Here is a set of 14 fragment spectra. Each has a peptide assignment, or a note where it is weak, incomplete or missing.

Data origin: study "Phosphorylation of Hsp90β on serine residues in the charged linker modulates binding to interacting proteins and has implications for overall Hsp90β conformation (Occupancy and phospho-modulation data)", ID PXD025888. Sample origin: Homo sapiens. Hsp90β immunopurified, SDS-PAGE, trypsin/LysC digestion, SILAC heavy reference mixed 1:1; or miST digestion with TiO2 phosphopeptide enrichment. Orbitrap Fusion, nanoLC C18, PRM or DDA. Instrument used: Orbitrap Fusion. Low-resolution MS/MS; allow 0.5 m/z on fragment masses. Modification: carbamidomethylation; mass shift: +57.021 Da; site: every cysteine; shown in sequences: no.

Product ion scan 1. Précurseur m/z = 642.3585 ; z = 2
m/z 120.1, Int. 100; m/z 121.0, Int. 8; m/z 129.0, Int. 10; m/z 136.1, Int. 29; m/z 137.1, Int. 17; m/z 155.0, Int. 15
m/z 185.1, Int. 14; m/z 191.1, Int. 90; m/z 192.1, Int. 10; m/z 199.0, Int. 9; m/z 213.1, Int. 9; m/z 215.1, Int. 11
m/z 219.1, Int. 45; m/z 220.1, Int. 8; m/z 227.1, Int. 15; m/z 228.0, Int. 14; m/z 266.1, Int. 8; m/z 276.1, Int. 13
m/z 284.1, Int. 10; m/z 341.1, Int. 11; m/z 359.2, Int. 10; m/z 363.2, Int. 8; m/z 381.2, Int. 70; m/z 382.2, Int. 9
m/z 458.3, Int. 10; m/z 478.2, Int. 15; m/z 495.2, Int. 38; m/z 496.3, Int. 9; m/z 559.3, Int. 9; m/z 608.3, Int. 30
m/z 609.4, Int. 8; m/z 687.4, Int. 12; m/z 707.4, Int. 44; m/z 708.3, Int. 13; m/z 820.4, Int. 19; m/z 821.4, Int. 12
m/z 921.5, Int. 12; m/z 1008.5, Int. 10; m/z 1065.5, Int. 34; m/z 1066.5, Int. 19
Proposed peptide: AFGSTIVINPEK(+8.01)
Est. probability: 0.99
Close rivals: none in contention
PTMs: a heavy SILAC label on K12; Elemental formula: C52[13C]6H94N12[15N]2O18; Backbone bonds with an ion: 10 of 11; Protein: Cullin-4B (CUL4B, Q13620); Taxon: Homo sapiens; Order not fixed by the main ion series: A1-F2
Explained peaks: imm F at 120.1; y1+ at 155.0; a2+ at 191.1; b2+ at 219.1; y2-H2O+ at 266.1; b3+ at 276.1; y2+ at 284.1; b4+ at 363.2; y3+ at 381.2; y3+ iso1 at 382.2; y4-NH3+ at 478.2; y4+ at 495.2; y4+ iso1 at 496.3; b6-H2O+ at 559.3; y5+ at 608.3; y5+ iso1 at 609.4; y6+ at 707.4; y6+ iso1 at 708.3; y7+ at 820.4; y7+ iso1 at 821.4; y8+ at 921.5; y9+ at 1008.5; y10+ at 1065.5; y10+ iso1 at 1066.5

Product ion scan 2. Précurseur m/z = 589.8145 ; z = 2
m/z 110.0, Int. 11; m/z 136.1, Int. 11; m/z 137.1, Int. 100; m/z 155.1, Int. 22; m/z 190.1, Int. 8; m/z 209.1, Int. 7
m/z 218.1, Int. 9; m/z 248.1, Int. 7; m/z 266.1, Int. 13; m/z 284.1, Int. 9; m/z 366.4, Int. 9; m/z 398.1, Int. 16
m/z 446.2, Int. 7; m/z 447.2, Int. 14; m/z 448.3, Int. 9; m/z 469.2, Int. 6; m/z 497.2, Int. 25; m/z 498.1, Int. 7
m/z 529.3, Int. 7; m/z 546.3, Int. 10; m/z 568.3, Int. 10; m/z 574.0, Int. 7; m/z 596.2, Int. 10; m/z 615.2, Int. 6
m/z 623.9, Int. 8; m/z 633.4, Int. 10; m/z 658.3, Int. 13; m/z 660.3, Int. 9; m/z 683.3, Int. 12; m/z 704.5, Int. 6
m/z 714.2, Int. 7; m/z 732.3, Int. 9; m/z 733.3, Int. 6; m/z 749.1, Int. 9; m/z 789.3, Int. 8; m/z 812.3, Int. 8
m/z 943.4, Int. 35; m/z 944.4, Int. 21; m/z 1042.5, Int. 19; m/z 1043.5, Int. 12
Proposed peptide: K(+8.01)VMEHVYEK(+8.01)
Est. probability: 0.99
Close rivals: none in contention
PTMs: a heavy SILAC label on K1 and a heavy SILAC label on K9; Elemental formula: C40[13C]12H83N9[15N]4O15S; Backbone bonds with an ion: 8 of 8; Protein: WD repeat-containing protein 48 (WDR48, Q8TAF3); Taxon: Homo sapiens; Order not fixed by the main ion series: none
Explained peaks: imm H at 110.0; imm Y at 136.1; y1-H2O+ at 137.1; y1+ at 155.1; b2-H2O+ at 218.1; y2-H2O+ at 266.1; y2+ at 284.1; y3+ at 447.2; y4-NH3+ at 529.3; y4+ at 546.3; b5-H2O+ at 615.2; b5+ at 633.4; y5+ at 683.3; a6+ at 704.5; b6+ at 732.3; y6+ at 812.3; y7+ at 943.4; y7+ iso1 at 944.4; y8+ at 1042.5; y8+ iso1 at 1043.5

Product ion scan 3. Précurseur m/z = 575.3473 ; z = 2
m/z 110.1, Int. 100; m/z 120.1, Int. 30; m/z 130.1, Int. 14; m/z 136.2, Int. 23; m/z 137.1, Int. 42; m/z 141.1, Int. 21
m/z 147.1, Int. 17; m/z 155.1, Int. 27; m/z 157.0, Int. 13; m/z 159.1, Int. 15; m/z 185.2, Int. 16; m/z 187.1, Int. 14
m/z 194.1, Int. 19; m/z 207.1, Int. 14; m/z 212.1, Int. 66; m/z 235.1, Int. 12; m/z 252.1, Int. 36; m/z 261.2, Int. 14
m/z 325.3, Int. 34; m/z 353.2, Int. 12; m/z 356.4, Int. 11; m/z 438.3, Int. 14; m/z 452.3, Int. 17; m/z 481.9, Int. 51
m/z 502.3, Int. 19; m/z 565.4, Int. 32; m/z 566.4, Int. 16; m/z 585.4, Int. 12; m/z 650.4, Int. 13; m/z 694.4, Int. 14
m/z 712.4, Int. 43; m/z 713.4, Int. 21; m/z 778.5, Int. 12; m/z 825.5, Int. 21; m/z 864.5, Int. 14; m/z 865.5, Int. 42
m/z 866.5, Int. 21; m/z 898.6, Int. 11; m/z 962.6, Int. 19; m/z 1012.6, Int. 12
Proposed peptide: HNTVIFILGK(+8.01)
Est. probability: 0.99
Close rivals: none in contention
PTMs: a heavy SILAC label on K10; Elemental formula: C48[13C]6H88N12[15N]2O13; Backbone bonds with an ion: 9 of 9; Protein: Pseudouridylate synthase RPUSD2 (RPUSD2, Q8IZ73); Taxon: Homo sapiens; Order not fixed by the main ion series: none
Explained peaks: imm F at 120.1; y1-H2O+ at 137.1; y1+ at 155.1; y2-H2O+ at 194.1; y2+ at 212.1; b2-NH3+ at 235.1; b2+ at 252.1; y3+ at 325.3; b3+ at 353.2; y4+ at 438.3; b4+ at 452.3; b5+ at 565.4; y5+ at 585.4; b6-H2O+ at 694.4; b6+ at 712.4; b6+ iso1 at 713.4; b7+ at 825.5; y8+ at 898.6; y9+ at 1012.6

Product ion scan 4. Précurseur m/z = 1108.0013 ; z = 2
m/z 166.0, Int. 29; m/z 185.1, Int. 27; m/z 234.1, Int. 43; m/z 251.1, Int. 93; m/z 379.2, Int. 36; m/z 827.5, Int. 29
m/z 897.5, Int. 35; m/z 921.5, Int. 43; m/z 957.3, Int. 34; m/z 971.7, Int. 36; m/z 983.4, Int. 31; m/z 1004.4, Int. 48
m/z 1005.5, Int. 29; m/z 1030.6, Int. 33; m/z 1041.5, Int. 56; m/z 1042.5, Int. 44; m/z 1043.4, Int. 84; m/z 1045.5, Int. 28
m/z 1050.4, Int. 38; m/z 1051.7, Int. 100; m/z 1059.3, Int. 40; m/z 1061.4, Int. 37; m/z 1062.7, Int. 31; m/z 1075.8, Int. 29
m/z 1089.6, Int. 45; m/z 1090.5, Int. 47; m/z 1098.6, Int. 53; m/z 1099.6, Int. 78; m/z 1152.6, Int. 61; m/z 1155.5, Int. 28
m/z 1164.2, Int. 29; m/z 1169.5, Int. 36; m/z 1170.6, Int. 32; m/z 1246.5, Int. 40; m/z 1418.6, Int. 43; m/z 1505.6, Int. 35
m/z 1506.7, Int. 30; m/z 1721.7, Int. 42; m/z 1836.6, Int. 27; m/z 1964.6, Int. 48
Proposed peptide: IHQDSESGDELSSSSTEQIR(+10.01)
Est. probability: 0.99
Close rivals: none in contention
PTMs: a heavy SILAC label on R20; Elemental formula: C81[13C]6H141N23[15N]4O40; Backbone bonds with an ion: 9 of 19; Protein: Rho GTPase-activating protein 12 (ARHGAP12, Q8IWW6); Taxon: Homo sapiens; Order not fixed by the main ion series: S5-E6, G8-D9, E10-L11, S12-I19
Explained peaks: y1+ at 185.1; b2+ at 251.1; b3+ at 379.2; y18++ at 983.4; y9+ at 1004.4; y9+ iso1 at 1005.5; y19++ at 1051.7; y11+ at 1246.5; y13+ at 1418.6; y14+ at 1505.6; y14+ iso1 at 1506.7; y16+ at 1721.7; y17+ at 1836.6

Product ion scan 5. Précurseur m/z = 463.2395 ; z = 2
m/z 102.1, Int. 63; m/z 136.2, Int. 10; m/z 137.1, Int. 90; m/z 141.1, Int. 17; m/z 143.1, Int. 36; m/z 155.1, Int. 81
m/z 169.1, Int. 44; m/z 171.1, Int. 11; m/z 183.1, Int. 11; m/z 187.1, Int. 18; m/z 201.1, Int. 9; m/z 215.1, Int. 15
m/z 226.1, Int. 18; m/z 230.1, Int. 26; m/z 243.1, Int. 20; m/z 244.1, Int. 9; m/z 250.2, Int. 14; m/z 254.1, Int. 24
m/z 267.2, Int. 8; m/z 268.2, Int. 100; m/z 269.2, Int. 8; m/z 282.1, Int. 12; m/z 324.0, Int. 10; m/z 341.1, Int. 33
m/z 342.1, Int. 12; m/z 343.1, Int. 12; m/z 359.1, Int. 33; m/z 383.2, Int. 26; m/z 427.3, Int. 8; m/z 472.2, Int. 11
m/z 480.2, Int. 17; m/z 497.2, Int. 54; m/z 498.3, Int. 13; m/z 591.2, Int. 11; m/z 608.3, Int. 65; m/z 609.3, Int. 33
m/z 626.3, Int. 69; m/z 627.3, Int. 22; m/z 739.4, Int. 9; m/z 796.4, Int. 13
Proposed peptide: EGLENDLK(+8.01)
Est. probability: 0.99
Close rivals: none in contention
PTMs: a heavy SILAC label on K8; Elemental formula: C32[13C]6H64N8[15N]2O16; Backbone bonds with an ion: 7 of 7; Protein: Programmed cell death 6-interacting protein (PDCD6IP, Q8WUM4); Taxon: Homo sapiens; Order not fixed by the main ion series: none
Explained peaks: a1+ at 102.1; y1-H2O+ at 137.1; y1+ at 155.1; b2-H2O+ at 169.1; b2+ at 187.1; y2-H2O+ at 250.2; y2+ at 268.2; b3-H2O+ at 282.1; y3+ at 383.2; y4-NH3+ at 480.2; y4+ at 497.2; y4+ iso1 at 498.3; y5+ at 626.3; y5+ iso1 at 627.3; y6+ at 739.4; y7+ at 796.4

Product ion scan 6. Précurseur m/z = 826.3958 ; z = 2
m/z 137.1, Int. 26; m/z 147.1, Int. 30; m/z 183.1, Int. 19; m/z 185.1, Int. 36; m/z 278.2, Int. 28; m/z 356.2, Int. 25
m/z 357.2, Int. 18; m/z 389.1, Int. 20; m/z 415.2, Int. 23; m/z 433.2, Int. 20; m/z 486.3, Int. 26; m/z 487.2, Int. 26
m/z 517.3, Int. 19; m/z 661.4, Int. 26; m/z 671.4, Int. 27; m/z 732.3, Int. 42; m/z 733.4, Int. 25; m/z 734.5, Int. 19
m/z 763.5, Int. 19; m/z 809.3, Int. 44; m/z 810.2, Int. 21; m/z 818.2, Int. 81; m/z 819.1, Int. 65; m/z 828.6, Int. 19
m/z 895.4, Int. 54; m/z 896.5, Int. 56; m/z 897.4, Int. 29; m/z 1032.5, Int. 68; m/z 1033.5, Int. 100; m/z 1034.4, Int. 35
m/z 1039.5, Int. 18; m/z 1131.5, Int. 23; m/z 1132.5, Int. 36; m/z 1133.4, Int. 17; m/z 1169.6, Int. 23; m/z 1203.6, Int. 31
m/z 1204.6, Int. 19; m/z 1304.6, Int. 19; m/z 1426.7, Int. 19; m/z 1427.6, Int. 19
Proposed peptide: QGYTAVHYAAAYGNR(+10.01)
Est. probability: 0.99
Close rivals: none in contention
PTMs: a heavy SILAC label on R15; Elemental formula: C67[13C]6H104N18[15N]4O22; Backbone bonds with an ion: 7 of 14; Protein: Serine/threonine-protein phosphatase 6 regulatory ankyrin repeat subunit C (ANKRD52, Q8NB46); Taxon: Homo sapiens; Order not fixed by the main ion series: Q1-A5, A10-Y12, G13-N14
Explained peaks: y1+ at 185.1; y3+ at 356.2; b4-NH3+ at 433.2; y6+ at 661.4; y7+ at 732.3; y7+ iso1 at 733.4; y8+ at 895.4; y9+ at 1032.5; y10+ at 1131.5

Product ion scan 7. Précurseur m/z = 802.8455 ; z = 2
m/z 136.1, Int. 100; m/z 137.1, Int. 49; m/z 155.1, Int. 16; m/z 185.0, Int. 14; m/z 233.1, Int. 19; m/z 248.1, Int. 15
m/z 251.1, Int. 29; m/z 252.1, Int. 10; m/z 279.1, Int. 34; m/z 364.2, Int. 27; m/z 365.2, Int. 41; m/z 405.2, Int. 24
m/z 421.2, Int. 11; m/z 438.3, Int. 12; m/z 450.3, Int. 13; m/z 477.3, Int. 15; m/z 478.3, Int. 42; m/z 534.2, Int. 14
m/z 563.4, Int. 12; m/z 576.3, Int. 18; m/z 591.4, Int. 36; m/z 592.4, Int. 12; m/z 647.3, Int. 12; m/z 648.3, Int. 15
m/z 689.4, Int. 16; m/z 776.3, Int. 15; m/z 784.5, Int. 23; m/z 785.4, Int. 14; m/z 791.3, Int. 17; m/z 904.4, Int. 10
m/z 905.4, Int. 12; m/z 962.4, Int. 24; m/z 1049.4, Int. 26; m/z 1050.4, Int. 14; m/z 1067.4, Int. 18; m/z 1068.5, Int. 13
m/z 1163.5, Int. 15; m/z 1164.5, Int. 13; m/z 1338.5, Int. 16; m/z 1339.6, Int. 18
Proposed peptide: YDYNSGEELESYK(+8.01)
Est. probability: 0.99
Close rivals: none in contention
PTMs: a heavy SILAC label on K13; Elemental formula: C64[13C]6H97N13[15N]2O28; Backbone bonds with an ion: 10 of 12; Protein: Serine-threonine kinase receptor-associated protein (STRAP, Q9Y3F4); Taxon: Homo sapiens; Order not fixed by the main ion series: Y1-D2, S11-Y12
Explained peaks: y1+ at 155.1; a2+ at 251.1; b2+ at 279.1; y3+ at 405.2; y4+ at 534.2; y5+ at 647.3; y6+ at 776.3; y7+ at 905.4; y8+ at 962.4; y9+ at 1049.4; y9+ iso1 at 1050.4; y10+ at 1163.5; y10+ iso1 at 1164.5

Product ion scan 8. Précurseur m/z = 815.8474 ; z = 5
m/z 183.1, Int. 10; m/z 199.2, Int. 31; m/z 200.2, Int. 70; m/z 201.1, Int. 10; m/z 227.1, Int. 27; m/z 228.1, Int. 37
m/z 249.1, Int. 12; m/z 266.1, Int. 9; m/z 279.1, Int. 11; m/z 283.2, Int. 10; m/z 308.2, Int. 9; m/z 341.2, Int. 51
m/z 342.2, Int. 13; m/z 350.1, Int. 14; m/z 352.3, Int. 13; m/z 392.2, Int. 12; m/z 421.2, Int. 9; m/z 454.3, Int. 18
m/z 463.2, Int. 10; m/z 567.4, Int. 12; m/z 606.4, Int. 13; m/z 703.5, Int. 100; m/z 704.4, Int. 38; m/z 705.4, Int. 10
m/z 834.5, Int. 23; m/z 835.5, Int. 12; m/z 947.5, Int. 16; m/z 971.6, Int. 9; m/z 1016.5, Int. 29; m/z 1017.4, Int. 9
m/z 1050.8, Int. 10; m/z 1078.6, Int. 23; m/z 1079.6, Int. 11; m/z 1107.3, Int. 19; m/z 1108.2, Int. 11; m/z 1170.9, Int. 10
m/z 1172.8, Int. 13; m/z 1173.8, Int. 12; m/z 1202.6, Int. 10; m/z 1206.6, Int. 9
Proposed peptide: no reliable match

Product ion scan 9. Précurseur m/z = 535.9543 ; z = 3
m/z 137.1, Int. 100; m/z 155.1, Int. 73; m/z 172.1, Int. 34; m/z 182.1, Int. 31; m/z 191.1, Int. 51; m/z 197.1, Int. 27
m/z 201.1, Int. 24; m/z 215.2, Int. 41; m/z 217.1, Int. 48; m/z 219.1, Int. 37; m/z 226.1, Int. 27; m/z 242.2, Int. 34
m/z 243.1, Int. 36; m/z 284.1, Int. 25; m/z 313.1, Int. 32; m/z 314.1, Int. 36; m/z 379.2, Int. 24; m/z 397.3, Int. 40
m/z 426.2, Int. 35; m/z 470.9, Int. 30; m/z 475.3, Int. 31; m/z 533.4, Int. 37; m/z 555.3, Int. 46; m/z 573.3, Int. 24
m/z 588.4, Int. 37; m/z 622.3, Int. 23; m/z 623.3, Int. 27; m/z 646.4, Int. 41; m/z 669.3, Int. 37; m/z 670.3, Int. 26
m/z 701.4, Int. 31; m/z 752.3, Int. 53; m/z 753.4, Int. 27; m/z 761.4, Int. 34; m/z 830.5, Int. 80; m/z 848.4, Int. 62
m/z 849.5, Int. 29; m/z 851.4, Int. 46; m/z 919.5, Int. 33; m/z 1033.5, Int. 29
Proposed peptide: QAMLENASDIK(+8.01)LEK(+8.01)
Est. probability: 0.99
Close rivals: none in contention
PTMs: a heavy SILAC label on K11 and a heavy SILAC label on K14; Elemental formula: C55[13C]12H116N14[15N]4O24S; Backbone bonds with an ion: 9 of 13; Protein: ATP-binding cassette sub-family F member 1 (ABCF1, Q8NE71); Taxon: Homo sapiens; Order not fixed by the main ion series: Q1-E5
Explained peaks: y1-H2O+ at 137.1; y1+ at 155.1; a2+ at 172.1; b2-H2O+ at 182.1; y2+ at 284.1; b3-H2O+ at 313.1; b3-NH3+ at 314.1; y3-H2O+ at 379.2; y3+ at 397.3; y11+++ or b4-H2O+ at 426.2; y4+ at 533.4; b5-H2O+ at 555.3; y5+ at 646.4; b6-H2O+ at 669.3; y6+ at 761.4; y7+ at 848.4; y7+ iso1 at 849.5; y8+ at 919.5; y9+ at 1033.5

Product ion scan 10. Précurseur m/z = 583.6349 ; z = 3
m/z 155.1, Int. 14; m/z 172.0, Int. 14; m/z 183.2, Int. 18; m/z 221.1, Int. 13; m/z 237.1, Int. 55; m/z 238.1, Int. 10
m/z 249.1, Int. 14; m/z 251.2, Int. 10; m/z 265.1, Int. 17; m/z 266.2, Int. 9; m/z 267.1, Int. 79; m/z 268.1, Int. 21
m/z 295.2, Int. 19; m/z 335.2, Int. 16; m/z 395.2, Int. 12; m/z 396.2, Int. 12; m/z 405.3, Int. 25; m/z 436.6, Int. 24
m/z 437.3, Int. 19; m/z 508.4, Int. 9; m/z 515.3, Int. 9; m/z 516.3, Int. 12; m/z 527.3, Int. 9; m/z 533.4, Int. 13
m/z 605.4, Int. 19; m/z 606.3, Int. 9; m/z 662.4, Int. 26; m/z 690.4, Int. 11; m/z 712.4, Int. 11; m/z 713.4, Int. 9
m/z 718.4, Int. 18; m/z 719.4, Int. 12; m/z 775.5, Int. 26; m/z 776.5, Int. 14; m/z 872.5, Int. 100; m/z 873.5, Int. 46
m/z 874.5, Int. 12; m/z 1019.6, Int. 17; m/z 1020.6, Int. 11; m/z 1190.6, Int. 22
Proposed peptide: FFTYGNFPLEQHLK(+8.01)
Est. probability: 0.99
Close rivals: none in contention
PTMs: a heavy SILAC label on K14; Elemental formula: C79[13C]6H117N17[15N]2O21; Backbone bonds with an ion: 9 of 13; Protein: Presequence protease, mitochondrial (PITRM1, Q5JRX3); Taxon: Homo sapiens; Order not fixed by the main ion series: T3-Y4, G5-N6, H12-L13
Explained peaks: y1+ at 155.1; y2-NH3+ at 251.2; a2+ at 267.1; b2+ at 295.2; y3+ at 405.3; y7++ at 436.6; y4-H2O+ at 515.3; y4-NH3+ at 516.3; y4+ at 533.4; y5+ at 662.4; b6-H2O+ at 712.4; y6+ at 775.5; y6+ iso1 at 776.5; y7+ at 872.5; y7+ iso1 at 873.5; y8+ at 1019.6; y8+ iso1 at 1020.6; y10+ at 1190.6

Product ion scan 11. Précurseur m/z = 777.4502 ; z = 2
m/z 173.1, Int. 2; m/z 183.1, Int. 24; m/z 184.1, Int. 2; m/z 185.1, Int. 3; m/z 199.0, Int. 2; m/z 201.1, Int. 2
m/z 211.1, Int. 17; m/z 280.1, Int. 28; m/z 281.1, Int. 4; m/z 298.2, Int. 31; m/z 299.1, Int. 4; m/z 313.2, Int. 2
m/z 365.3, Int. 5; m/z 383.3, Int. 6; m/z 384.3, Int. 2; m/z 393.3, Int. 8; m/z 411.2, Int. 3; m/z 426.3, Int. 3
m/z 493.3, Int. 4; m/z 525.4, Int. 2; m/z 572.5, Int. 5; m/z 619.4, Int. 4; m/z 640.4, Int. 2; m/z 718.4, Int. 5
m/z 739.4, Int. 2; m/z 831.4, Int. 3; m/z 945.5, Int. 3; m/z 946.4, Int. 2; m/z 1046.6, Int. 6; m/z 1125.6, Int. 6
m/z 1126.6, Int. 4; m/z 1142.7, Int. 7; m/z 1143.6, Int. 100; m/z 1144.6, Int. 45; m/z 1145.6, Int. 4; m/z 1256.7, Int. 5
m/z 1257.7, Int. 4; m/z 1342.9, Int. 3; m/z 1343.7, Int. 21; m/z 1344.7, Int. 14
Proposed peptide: PISIPTNLVSLFSR(+10.01)
Est. probability: 0.99
Close rivals: none in contention
PTMs: a heavy SILAC label on R14; Elemental formula: C65[13C]6H118N14[15N]4O20; Backbone bonds with an ion: 9 of 13; Protein: Protein PAT1 homolog 1 (PATL1, Q86TB9); Taxon: Homo sapiens; Order not fixed by the main ion series: P1-I2, S10-S13
Explained peaks: a2+ at 183.1; y1+ at 185.1; b2+ at 211.1; b3-H2O+ at 280.1; b3+ at 298.2; a4+ at 383.3; b4-H2O+ at 393.3; b4+ at 411.2; y10++ at 572.5; y5+ at 619.4; y6+ at 718.4; y7+ at 831.4; y8+ at 945.5; y8+ iso1 at 946.4; y9+ at 1046.6; y10-H2O+ at 1125.6; y10+ at 1143.6; y10+ iso1 at 1144.6; y11+ at 1256.7; y11+ iso1 at 1257.7; y12+ at 1343.7; y12+ iso1 at 1344.7

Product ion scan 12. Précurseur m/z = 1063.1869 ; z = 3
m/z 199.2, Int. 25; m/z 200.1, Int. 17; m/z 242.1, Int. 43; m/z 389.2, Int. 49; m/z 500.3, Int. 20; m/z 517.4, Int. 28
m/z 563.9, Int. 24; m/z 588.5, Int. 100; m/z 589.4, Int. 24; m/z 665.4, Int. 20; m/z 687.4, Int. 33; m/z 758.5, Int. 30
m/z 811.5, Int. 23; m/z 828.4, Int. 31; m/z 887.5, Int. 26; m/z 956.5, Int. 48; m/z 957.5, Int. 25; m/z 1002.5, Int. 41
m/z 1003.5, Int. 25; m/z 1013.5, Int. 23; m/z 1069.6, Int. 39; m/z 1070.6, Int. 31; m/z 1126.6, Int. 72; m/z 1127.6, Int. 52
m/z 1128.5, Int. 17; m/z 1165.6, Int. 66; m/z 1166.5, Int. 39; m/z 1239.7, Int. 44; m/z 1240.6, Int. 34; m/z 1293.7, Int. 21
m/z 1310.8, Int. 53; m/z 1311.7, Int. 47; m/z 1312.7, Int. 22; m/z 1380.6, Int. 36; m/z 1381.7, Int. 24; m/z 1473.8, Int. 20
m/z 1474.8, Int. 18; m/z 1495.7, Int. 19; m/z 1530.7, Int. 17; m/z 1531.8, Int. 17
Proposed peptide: LLAETHYQLGLAYGYNSQYDEAVAQFSK(+8.01)
Est. probability: 0.99
Close rivals: none in contention
PTMs: a heavy SILAC label on K28; Elemental formula: C139[13C]6H211N33[15N]2O46; Backbone bonds with an ion: 19 of 27; Protein: Nuclear autoantigenic sperm protein (NASP, P49321); Taxon: Homo sapiens; Order not fixed by the main ion series: L1-H6, Y13-G14, Y15-N16, S27-K28
Explained peaks: a2+ at 199.2; y2+ at 242.1; y3+ at 389.2; y4-NH3+ or a5+ at 500.3; y4+ at 517.4; b10++ at 563.9; y5+ at 588.5; y5+ iso1 at 589.4; b6+ at 665.4; y6+ at 687.4; y7+ at 758.5; b7+ at 828.4; y8+ at 887.5; b8+ at 956.5; b8+ iso1 at 957.5; y9+ at 1002.5; y9+ iso1 at 1003.5; b9+ at 1069.6; b9+ iso1 at 1070.6; b10+ at 1126.6; b10+ iso1 at 1127.6; y10+ at 1165.6; y10+ iso1 at 1166.5; b11+ at 1239.7; b11+ iso1 at 1240.6; y11+ at 1293.7; b12+ at 1310.8; b12+ iso1 at 1311.7; y12+ at 1380.6; y12+ iso1 at 1381.7; b13+ or b26++ at 1473.8; b14+ at 1530.7; b14+ iso1 at 1531.8

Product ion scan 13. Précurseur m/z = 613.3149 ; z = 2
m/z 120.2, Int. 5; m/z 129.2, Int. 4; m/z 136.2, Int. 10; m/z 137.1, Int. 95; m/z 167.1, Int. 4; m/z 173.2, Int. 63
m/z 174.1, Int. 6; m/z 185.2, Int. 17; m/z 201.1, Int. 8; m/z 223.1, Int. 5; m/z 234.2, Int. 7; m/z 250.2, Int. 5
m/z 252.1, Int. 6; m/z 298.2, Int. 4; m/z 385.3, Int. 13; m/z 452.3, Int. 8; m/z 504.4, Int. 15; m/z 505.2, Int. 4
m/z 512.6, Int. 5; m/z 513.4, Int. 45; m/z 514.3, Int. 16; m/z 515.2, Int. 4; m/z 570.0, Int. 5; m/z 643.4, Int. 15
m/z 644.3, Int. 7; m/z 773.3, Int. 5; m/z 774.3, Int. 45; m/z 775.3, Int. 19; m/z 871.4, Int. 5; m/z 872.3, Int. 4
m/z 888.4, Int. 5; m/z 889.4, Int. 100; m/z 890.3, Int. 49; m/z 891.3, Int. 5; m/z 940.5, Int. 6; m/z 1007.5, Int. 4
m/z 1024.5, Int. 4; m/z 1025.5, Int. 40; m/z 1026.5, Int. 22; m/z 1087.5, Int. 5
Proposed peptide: SLK(+8.01)DMEESIR(+10.01)
Est. probability: 0.99
Close rivals: none in contention
PTMs: a heavy SILAC label on K3 and a heavy SILAC label on R10; Elemental formula: C37[13C]12H86N8[15N]6O19S; Backbone bonds with an ion: 9 of 9; Protein: Glucosidase 2 subunit beta (PRKCSH, P14314); Taxon: Homo sapiens; Order not fixed by the main ion series: none
Explained peaks: y1-H2O+ at 167.1; a2+ at 173.2; y1+ at 185.2; b2+ at 201.1; y2+ at 298.2; y3+ at 385.3; b4+ at 452.3; y8-H2O++ at 504.4; y8++ at 513.4; y4+ at 514.3; y4+ iso1 at 515.2; y9++ at 570.0; y5+ at 643.4; y5+ iso1 at 644.3; y6+ at 774.3; y6+ iso1 at 775.3; y7-H2O+ at 871.4; y7+ at 889.4; y7+ iso1 at 890.3; y8-H2O+ at 1007.5; b9-NH3+ at 1024.5; y8+ at 1025.5; y8+ iso1 at 1026.5

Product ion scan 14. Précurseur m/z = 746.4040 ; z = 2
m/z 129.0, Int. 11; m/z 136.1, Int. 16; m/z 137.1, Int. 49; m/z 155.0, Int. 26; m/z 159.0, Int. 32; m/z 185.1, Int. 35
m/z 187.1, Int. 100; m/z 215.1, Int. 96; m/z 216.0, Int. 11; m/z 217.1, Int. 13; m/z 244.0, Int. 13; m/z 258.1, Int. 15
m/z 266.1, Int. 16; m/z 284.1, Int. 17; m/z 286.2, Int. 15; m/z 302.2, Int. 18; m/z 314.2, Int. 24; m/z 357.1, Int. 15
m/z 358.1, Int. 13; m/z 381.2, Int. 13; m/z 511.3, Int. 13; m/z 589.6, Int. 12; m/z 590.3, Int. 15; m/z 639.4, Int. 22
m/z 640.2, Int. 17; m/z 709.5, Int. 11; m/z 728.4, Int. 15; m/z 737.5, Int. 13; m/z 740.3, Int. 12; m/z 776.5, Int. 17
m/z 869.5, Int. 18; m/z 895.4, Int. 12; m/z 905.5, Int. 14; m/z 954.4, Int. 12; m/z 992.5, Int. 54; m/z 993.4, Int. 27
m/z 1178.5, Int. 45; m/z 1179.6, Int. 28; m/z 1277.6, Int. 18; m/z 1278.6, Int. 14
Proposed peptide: TLVWSEK(+8.01)EQVEK(+8.01)
Est. probability: 0.99
Close rivals: none in contention
PTMs: a heavy SILAC label on K7 and a heavy SILAC label on K12; Elemental formula: C54[13C]12H106N12[15N]4O22; Backbone bonds with an ion: 8 of 11; Protein: Leukotriene A-4 hydrolase (LTA4H, P09960); Taxon: Homo sapiens; Order not fixed by the main ion series: T1-L2, K7-E8, Q9-V10
Explained peaks: y1-H2O+ at 137.1; y1+ at 155.0; imm W at 159.0; a2+ at 187.1; b2+ at 215.1; y2-H2O+ at 266.1; y2+ at 284.1; a3+ at 286.2; b3+ at 314.2; y4+ at 511.3; y9++ at 590.3; y10++ at 639.4; precursor-H2O++ at 737.5; y6+ at 776.5; y7+ at 905.5; y8+ at 992.5; y8+ iso1 at 993.4; y9+ at 1178.5; y9+ iso1 at 1179.6; y10+ at 1277.6; y10+ iso1 at 1278.6